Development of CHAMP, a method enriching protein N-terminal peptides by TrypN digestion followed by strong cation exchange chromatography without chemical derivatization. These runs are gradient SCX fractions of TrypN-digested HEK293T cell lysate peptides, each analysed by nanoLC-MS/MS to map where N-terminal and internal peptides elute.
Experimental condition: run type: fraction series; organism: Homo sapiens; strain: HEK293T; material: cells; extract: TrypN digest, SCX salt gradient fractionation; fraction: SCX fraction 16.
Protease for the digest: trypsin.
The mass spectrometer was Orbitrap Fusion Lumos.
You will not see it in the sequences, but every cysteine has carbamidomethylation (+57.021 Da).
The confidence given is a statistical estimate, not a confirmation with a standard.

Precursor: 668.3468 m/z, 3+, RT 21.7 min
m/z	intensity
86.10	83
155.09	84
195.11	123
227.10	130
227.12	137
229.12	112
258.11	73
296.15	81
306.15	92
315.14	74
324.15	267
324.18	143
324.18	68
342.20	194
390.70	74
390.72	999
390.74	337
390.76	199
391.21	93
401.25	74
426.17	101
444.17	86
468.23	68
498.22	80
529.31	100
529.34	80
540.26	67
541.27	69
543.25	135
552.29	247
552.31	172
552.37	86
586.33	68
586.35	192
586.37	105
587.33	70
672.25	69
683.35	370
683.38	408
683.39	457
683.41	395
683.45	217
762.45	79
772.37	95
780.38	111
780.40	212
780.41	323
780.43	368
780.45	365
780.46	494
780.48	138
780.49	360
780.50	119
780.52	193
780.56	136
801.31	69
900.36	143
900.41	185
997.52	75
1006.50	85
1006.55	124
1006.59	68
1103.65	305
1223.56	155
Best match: GAADEVEVEPPEPPGPVASR 0.90
Mods: none
Theoretical neutral mass: 2001.9643 Da
Precursor mass error: +27.0 ppm
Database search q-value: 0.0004
Order not shown by the fragments: G1-D4, E7-E9, P11-E12, P16-R20
Fragment ions: 529.31 y5; 586.33 y6 +G; 683.38 y7 +P; 342.20 y7²⁺; 780.45 y8 +P; 390.72 y8²⁺; 1006.55 y10 +PE; 552.29 y11²⁺ +P; 780.41 y15²⁺; 315.14 b4; 444.17 b5 +E; 543.25 b6 +V; 900.41 b9 +EVE; 1223.56 b12 +PPE; 762.45 y8-H2O; 426.17 b5-H2O; 258.11 internal-AAD; 324.15 internal-EPP